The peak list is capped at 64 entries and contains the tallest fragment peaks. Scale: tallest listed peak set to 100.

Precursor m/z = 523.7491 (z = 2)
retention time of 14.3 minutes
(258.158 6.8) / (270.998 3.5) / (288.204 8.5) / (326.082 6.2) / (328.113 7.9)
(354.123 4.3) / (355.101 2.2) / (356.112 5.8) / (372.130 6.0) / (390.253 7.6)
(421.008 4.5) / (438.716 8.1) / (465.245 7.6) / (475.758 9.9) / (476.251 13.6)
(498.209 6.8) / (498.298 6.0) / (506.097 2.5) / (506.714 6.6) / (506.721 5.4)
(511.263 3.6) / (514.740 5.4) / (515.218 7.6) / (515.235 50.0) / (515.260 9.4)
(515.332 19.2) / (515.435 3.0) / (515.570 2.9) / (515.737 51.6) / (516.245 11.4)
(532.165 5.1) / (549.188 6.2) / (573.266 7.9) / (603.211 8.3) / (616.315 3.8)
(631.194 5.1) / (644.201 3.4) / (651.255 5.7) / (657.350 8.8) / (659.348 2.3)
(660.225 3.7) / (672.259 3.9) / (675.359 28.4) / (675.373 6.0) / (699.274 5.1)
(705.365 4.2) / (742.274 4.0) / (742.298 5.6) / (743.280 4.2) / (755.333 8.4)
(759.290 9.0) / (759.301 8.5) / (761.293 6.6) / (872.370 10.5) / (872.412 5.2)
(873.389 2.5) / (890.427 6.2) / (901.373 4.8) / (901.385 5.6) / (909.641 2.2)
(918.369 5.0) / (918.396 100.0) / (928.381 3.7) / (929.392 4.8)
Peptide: KY(ph)C(cam)QVIR, probability 0.99
Modified residues: phosphorylation on Y2 and carbamidomethylation on C3 | Formula: C42H72N13O14PS | Precursor mass error: +5.4 ppm | Share of listed intensity explained: 45% | Backbone bonds with an ion: 6 of 6 | Neutral mass: 1045.484 Da | Order not shown by the fragments: none
Labelled peaks: {"288.204": "y2", "354.123": "b2-H2O", "355.101": "b2-NH3", "372.130": "b2", "498.298": "y4-NH3", "514.740": "parent-H2O++", "515.235": "parent-NH3++", "515.332": "y4", "532.165": "b3", "631.194": "internal-Y(ph)C(cam)QV", "660.225": "b4", "675.359": "y5", "742.274": "b5-NH3", "759.290": "b5", "872.370": "b6", "901.373": "y6-NH3", "918.396": "y6"}

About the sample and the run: Taxon: Homo sapiens. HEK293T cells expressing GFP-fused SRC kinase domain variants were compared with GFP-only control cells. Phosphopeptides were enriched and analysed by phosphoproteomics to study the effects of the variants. Digestion enzyme: trypsin.